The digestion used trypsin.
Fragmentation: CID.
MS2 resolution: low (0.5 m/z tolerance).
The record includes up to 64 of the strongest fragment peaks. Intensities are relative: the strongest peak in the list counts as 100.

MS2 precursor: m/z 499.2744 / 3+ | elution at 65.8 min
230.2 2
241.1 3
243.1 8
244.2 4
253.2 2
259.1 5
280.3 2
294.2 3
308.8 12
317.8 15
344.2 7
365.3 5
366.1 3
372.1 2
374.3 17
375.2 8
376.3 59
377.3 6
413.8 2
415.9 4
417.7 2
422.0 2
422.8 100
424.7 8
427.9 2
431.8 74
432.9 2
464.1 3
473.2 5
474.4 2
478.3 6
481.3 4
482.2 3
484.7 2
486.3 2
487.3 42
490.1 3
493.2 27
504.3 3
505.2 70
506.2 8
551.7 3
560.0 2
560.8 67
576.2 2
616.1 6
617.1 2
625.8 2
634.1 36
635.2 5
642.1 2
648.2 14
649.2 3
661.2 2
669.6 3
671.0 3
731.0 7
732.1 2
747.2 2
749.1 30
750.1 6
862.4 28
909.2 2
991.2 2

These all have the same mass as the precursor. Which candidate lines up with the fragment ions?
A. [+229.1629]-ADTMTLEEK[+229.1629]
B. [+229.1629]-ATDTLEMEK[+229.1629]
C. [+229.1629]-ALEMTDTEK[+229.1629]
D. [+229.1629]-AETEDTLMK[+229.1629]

The answer is A. In terms of matched b and y ions, the counts are 14 for A, 6 for B, 5 for C and 1 for D.

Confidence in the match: very high
Annotated peaks: 376.3 = y1+, 505.2 = y2+, 634.1 = y3+, 317.8 = y3++, 747.2 = y4+, 374.3 = y4++, 424.7 = y5++, 490.1 = y6++, 648.2 = b4+, 749.1 = b5+, 862.4 = b6+, 431.8 = b6++, 560.8 = b8++, 422.8 = b6-H2O++, 487.3 = b7-H2O++, 493.2 = p-H2O+++, 377.3 = y1+ isotope, 506.2 = y2+ isotope, 635.2 = y3+ isotope, 649.2 = b4+ isotope, 750.1 = b5+ isotope